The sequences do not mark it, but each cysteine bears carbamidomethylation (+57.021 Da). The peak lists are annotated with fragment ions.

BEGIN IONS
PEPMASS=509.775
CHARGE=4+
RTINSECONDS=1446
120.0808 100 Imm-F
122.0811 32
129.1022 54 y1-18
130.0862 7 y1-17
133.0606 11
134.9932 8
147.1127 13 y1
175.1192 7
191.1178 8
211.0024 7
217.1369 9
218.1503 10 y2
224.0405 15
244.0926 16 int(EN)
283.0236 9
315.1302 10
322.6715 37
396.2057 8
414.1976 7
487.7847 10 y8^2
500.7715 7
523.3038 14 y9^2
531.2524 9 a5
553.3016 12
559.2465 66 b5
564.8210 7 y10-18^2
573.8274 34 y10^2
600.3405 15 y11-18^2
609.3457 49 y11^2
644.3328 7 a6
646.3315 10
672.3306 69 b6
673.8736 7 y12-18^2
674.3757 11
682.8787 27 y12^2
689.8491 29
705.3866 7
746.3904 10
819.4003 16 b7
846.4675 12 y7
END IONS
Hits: {"ASRDEIFATAKENEKKAK": 0.99}
Formula: C87H146N26O30
Matched intensity: 68%
Bonds covered: 9 of 17
Protein match: Myosin-11 (MYH11, P35749)
Organism: Homo sapiens
Observed mass: 2035.071 Da
Order not fixed by the main ion series: A1-E5, E12-K16

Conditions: Sampled organism(s): Homo sapiens. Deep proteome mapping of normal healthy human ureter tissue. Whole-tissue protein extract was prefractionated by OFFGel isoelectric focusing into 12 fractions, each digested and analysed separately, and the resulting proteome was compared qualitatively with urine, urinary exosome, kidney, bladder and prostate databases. The sample: run type: fraction series; material: ureter tissue; clinical group: healthy; extract: whole tissue protein extract, OFFGel isoelectric focusing prefractionation, tryptic digest; method: Q Exactive, 120 min reversed-phase gradient, DDA; fraction: OFFGel fraction 9. The peptides result from digestion with trypsin. Ions fragmented via HCD.